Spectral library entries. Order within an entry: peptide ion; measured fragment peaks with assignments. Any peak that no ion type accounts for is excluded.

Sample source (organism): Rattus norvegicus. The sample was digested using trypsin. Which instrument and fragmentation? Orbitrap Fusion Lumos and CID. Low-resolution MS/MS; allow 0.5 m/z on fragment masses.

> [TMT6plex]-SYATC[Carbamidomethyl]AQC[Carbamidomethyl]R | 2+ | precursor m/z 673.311
534.19   13 [y4]
551.14   19 [b3]
652.34   38 [b4]
664.22   100 [p-H2O²⁺]
1011.61   21 [b7]
1029.59   23 [y8]
1171.61   20 [b8]
Estimated confidence: 99%

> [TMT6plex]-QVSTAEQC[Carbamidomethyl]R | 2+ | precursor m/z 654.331
318.20   11 [y2-NH3]
330.21   15 [a1]
358.23   52 [b1]
429.25   17 [a2]
457.26   35 [b2]
463.16   50 [y3]
544.33   16 [b3]
627.25   22 [b4-H2O]
645.20   100 [p-H2O²⁺]
716.38   30 [b5]
764.35   15 [y6]
817.42   10 [a6]
845.44   80 [b6]
851.34   64 [y7]
950.45   66 [y8]
973.48   34 [b7]
1133.66   14 [b8]
Estimated confidence: 99%